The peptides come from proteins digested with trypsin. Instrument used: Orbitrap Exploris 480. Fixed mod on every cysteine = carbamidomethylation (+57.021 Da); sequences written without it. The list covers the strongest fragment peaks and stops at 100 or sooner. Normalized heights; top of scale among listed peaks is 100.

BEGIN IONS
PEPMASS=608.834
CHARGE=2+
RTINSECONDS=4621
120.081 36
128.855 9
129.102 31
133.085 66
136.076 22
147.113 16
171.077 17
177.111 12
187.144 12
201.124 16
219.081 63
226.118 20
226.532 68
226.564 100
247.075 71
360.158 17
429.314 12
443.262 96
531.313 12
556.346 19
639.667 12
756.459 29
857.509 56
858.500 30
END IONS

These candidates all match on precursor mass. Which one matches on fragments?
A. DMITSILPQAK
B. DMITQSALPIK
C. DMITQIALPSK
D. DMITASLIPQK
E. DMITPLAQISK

A, that is, DMITSILPQAK. Per candidate, the matched b and y ions number 7 for A, 5 for B, 5 for C, 5 for D and 5 for E.

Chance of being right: 0.99
Peaks accounted for: 129.102 [y1-H2O], 147.113 [y1], 201.124 [y2-NH3], 219.081 [a2], 226.118 [PQ internal], 247.075 [b2], 360.158 [b3], 443.262 [y4], 556.346 [y5], 756.459 [y7], 857.509 [y8]